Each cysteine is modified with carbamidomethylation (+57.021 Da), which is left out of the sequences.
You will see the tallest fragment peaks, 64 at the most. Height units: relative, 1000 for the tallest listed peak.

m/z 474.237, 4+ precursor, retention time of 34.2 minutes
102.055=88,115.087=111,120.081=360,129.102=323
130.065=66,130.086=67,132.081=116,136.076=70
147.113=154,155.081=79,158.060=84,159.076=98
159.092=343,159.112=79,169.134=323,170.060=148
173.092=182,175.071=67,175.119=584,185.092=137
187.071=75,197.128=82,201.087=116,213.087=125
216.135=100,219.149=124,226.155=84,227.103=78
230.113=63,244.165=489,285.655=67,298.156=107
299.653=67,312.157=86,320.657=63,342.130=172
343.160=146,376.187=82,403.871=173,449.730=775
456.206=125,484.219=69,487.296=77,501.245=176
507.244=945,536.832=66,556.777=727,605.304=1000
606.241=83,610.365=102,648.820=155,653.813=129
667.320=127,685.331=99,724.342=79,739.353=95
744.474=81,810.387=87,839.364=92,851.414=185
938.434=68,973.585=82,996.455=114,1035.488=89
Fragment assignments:
- y1 +R, 175.119
- y7++, 449.730
- y8++ +D, 507.244
- y9++ +V, 556.777
- y10++ +P, 605.304
- y10+++, 403.871
- y11++ +S, 648.820
- b4, 501.245
- b5++ +P, 299.653
- b6 +S, 685.331
- y5-NH3, 739.353
- y6-NH3, 810.387
- y8-NH3, 996.455
- b2-NH3, 298.156
- b4-NH3, 484.219
- b6-H2O, 667.320
- int. DA-CO, 159.076
- int. PV-CO, 169.134
- int. PS, 185.092
- int. DA, 187.071
- int. PV, 197.128
- int. PVD, 312.157
- imm(F), 120.081
- imm(Y), 136.076
- imm(W), 159.092
Candidate: WKDAPSPVDAAFRYDR [high]
Molecular formula: C86H124N24O25
Calculated mass: 1892.9169 Da
Explained intensity: 60%
Bond coverage: 7 of 15
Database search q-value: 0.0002
Observed mass: 1892.919 Da
Stretches of unproven order: W1-A4, A10-D15

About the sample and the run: Proteins were digested with trypsin. The mass spectrometer used for acquisition was Q Exactive HF-X.